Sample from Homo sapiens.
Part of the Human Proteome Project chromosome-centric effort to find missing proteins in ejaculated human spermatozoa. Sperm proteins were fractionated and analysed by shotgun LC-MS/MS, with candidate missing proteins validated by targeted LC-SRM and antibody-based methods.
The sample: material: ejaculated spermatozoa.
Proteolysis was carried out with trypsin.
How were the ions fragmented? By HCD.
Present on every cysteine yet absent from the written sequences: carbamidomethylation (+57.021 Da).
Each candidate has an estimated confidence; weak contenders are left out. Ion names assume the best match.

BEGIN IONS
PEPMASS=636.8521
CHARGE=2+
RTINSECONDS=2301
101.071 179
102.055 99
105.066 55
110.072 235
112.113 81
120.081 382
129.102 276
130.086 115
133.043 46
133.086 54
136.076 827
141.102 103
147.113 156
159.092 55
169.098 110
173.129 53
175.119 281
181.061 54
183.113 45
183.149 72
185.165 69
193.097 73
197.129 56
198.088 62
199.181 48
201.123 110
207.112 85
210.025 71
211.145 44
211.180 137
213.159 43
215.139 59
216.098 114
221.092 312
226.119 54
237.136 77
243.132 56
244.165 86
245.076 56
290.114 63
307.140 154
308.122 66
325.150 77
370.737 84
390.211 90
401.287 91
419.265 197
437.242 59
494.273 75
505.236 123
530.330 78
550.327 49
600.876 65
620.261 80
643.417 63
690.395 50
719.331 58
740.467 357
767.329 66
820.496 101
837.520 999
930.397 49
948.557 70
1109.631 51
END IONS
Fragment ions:
y1 175.119
y3 401.287
y4 530.330
y5 643.417
y6 740.467
y6 2+ 370.737
y7 837.520
y7 2+ 419.265
y10 1109.631
b2 221.092
b3 308.122
y7-NH3 820.496
y8-NH3 948.557
b3-H2O 290.114
a2 193.097
int(PI-CO) 183.149
int(SQ-H2O) 198.088
int(PI) 211.145
int(IE-CO) 215.139
int(SQ) 216.098
int(QP) 226.119
int(IE) 243.132
int(PPIE) 437.242
int(PPIEL) 550.327
Q immonium 101.071
E immonium 102.055
Y immonium 136.076
Proposed sequence: YGSQPPIELLR
Reliability: 99%
Elemental formula: C58H93N15O17 | Calculated mass: 1271.6874 Da | Mass error: +1.8 ppm | Explained intensity: 56% | Backbone bonds with an ion: 9 of 10 | Protein match: Dynein axonemal heavy chain 6 (DNAH6, Q9C0G6) | Position in protein: 2174-2184 | Species: Homo sapiens | Precursor neutral mass: 1271.690 Da | Order not shown by the fragments: none